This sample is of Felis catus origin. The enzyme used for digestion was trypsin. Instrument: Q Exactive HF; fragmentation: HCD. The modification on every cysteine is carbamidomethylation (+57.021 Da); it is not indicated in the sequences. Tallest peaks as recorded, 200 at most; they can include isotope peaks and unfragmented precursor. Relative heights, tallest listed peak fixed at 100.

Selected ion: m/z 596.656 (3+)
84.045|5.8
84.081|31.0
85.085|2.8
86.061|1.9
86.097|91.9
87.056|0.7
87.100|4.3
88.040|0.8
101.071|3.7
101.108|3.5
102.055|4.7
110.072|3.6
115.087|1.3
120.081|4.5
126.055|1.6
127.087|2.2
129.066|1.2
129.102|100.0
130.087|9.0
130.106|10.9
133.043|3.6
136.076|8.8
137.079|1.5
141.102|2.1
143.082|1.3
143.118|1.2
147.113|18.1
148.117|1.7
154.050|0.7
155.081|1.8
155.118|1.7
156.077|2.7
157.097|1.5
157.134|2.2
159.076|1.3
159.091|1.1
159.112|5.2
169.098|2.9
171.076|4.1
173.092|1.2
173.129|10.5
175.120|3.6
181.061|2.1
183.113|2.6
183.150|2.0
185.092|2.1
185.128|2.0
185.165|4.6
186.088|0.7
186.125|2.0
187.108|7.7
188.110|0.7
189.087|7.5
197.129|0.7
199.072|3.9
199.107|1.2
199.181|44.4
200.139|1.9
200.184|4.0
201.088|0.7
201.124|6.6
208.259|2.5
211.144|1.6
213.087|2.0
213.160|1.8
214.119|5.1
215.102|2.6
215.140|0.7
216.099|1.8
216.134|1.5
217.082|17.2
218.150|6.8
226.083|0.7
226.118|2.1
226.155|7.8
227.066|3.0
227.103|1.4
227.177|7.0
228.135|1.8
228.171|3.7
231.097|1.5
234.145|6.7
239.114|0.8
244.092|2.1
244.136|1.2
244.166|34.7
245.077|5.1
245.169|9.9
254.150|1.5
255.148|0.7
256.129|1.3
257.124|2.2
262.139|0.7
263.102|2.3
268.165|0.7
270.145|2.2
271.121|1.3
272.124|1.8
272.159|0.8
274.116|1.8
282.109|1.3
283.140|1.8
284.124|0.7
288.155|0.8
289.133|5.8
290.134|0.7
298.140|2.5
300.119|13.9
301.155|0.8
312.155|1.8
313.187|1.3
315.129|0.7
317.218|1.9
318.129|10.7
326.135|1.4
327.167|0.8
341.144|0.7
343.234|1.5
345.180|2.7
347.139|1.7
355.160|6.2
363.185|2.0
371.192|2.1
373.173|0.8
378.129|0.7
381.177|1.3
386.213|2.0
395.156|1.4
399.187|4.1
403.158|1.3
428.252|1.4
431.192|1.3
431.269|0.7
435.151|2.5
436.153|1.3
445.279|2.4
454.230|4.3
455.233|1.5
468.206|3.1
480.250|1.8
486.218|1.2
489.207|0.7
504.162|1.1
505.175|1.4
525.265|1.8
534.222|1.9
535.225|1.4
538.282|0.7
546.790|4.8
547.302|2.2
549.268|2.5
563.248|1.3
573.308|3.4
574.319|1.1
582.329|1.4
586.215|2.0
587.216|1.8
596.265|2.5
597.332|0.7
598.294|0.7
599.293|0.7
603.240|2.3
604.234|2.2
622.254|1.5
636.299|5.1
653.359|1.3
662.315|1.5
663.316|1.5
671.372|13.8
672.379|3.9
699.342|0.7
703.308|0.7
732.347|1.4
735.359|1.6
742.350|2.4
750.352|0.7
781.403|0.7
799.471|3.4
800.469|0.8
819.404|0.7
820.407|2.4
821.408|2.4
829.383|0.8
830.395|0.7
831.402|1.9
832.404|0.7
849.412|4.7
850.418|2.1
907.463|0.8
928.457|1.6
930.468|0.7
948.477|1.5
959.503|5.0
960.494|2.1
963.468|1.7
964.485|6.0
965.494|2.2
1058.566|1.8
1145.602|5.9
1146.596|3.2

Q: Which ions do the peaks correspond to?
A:
y1 147.113
y2 218.150
y3 317.218
y3++ 159.112
y4 445.279
y5 574.319
y6 671.372
y7 799.471
y8 959.503
y8++ 480.250
y9 1058.566
y10 1145.602
y10++ 573.308
y14++ 781.403
b2 227.177
y1-H2O 129.102
y1-NH3 130.087
y2-H2O 200.139
y2-NH3 201.124
y4-NH3 428.252
y6-H2O 653.359
a2 199.181
internal TVS-H2O 270.145
internal TVS 288.155
internal SET-H2O 300.119
internal SET 318.129
internal SVC 347.139
internal PEQ 355.160
internal PEQV 454.230
internal PEQVA 525.265
immonium E-H2O 84.045
immonium K-NH3 84.081
immonium L/I 86.097
immonium Q 101.071
immonium K 101.108
immonium E 102.055
immonium C(cam) 133.043
immonium K-NH3 isotope 85.085
immonium L/I isotope 87.100
y1-H2O isotope 130.106
y1 isotope 148.117
a2 isotope 200.184
internal PEQV isotope 455.233
y6 isotope 672.379
y7 isotope 800.469
y10 isotope 1146.596

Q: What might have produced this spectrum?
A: LISETVSVCKPEQVAK
Confidence in the match: confident, 99%

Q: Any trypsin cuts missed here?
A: It has none.

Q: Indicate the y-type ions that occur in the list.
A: y1, y2, y3, y4, y5, y6, y7, y8, y9, y10 and y14.

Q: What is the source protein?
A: 3-dehydrosphinganine reductase (A0ABI7X8I9), residues 426 to 441 (other genes whose proteins hold it: 5).